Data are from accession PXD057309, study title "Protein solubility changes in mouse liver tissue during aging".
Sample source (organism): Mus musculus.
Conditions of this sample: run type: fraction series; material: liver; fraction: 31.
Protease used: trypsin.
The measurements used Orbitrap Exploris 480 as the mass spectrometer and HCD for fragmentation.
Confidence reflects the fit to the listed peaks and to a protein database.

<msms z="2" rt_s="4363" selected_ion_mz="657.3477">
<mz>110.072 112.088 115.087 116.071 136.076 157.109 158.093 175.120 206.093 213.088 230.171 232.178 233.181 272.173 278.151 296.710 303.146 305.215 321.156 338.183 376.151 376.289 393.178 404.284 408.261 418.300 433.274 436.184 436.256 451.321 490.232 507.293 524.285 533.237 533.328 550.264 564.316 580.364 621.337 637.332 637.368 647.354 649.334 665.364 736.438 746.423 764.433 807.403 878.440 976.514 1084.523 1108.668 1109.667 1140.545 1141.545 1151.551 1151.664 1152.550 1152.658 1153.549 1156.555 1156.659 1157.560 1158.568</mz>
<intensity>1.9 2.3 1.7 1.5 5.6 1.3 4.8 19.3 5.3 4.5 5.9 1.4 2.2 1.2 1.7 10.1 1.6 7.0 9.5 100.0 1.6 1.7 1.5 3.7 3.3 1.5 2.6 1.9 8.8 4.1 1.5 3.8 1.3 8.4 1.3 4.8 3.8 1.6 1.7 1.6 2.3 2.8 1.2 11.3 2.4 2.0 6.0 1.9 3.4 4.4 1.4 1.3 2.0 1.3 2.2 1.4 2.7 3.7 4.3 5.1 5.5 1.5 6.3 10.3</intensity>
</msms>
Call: (tmtpro)-MAGTVPDYR (0.99)
Modifications: a TMTpro tag on the N-terminus; Error: +2.9 ppm; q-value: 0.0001; Taxon: Mus musculus; Precursor neutral mass: 1312.681 Da; Residues whose order the peaks leave open: P6-D7
Annotation: {"R-NH3 immonium": 112.088, "Y immonium": 136.076, "y1-H2O": 157.109, "y1-NH3": 158.093, "y1": 175.120, "internal PD": 213.088, "tag ion": 305.215, "y2-NH3": 321.156, "y2": 338.183, "internal PDY": 376.151, "a1": 408.261, "y3-NH3": 436.184, "b1": 436.256, "b2": 507.293, "y4-NH3": 533.237, "y4": 550.264, "b3": 564.316, "a4": 637.368, "b4-H2O": 647.354, "y5": 649.334, "b4": 665.364, "a5": 736.438, "b5-H2O": 746.423, "b5": 764.433, "y7": 807.403, "y8": 878.440, "b7": 976.514}